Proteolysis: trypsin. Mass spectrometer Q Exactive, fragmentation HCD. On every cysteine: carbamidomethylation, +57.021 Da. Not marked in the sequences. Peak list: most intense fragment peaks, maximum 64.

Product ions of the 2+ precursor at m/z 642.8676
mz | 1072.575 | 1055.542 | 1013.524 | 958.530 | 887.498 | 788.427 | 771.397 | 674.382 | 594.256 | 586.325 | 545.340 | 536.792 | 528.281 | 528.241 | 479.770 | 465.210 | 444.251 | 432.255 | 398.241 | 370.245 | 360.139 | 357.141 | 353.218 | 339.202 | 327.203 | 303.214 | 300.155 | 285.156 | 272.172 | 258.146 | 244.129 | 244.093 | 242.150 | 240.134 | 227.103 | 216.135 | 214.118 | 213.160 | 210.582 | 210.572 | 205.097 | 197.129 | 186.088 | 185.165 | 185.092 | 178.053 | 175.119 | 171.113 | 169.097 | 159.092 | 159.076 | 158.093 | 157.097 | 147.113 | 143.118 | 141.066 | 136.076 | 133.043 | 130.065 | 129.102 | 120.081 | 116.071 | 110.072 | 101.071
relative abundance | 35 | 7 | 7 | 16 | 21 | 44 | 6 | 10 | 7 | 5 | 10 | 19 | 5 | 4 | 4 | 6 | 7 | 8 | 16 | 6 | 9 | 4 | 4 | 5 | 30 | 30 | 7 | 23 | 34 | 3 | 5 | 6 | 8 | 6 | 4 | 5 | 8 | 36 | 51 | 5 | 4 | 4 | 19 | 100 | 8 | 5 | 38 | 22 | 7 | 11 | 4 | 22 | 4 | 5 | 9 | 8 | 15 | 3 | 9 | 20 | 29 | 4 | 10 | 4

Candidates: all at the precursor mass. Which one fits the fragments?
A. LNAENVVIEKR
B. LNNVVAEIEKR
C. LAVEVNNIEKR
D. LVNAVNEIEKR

D, namely LVNAVNEIEKR. Matches (b and y ions) = 5 for A, 6 for B, 5 for C and 16 for D.

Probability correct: 0.99
Fragment annotation:
143.118,internal AV-CO
158.093,y1-NH3
171.113,internal AV
175.119,y1
185.165,a2
186.088,internal NA
213.160,b2
214.118,internal VN
240.134,internal EK-H2O
244.093,internal NE
258.146,internal EK
285.156,internal VNA
303.214,y2
327.203,b3
370.245,a4
398.241,b4
432.255,y3
444.251,y7++
479.770,y8++
528.281,y9-NH3++
536.792,y9++
545.340,y4
586.325,y10++
674.382,y5
771.397,y6-NH3
788.427,y6
887.498,y7
958.530,y8
1055.542,y9-NH3
1072.575,y9